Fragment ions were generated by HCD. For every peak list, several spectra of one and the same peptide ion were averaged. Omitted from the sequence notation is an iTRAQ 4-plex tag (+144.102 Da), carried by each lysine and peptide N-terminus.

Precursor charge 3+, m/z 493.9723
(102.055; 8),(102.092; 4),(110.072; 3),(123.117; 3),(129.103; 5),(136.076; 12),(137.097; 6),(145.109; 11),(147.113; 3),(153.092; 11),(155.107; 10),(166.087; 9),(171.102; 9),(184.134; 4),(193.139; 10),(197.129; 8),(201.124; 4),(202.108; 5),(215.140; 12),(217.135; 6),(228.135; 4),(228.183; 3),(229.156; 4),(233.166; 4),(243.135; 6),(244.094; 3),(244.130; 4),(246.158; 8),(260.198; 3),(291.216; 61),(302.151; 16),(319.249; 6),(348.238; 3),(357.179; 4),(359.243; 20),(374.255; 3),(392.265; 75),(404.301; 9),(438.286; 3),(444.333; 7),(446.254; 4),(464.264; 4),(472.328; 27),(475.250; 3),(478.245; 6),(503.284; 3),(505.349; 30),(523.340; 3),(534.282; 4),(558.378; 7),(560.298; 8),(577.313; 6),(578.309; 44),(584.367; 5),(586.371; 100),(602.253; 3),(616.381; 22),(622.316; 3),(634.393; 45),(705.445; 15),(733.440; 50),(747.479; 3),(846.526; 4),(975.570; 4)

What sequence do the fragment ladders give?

The precursor, m/z 493.9723 with charge state 3+, has neutral mass 1478.895 Da.

y fragments, read from the C-terminus, starting with one water and one proton (19.018):
y1 291.216: +272.198 = K(+144.10)
y2 392.265: +101.049 = T
y3 505.349: +113.084 = L/I
y4 634.393: +129.044 = E
y5 747.479: +113.086 = L/I
Step from the last y ion to MH+: 732.42 = a gap (residues unknown)

b series (read from the N-terminus; start 1.007, a proton):
b1 246.158: +245.151 = T with the terminal +144.10
b2 359.243: +113.085 = L/I
b3 472.328: +113.085 = L/I
b4 586.371: +114.043 = N
b5 733.440: +147.069 = F
b6 846.526: +113.086 = L/I
b7 975.570: +129.044 = E
MH+ - H2O - last b ion: 486.32 = a gap (residues unknown)

The peptide assignment is TLLNFIEITK, for which the calculated mass is 1478.895 Da. The mass differences alone cannot distinguish L from I.

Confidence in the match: 99%
Fragment annotation:
y1 291.22
y2 392.27
y3 505.35
y4 634.39
y5 747.48
b1 246.16
b2 359.24
b3 472.33
b4 586.37
b5 733.44
b6 846.53
b7 975.57
y2-H2O 374.26
y4-H2O 616.38
a3 444.33
a4 558.38
a5 705.45
int(IT-H2O) 197.13
int(IT) 215.14
int(LN) 228.14
int(IE) 243.14
int(FIEI) 503.28
E immonium 102.06
whole tag 145.11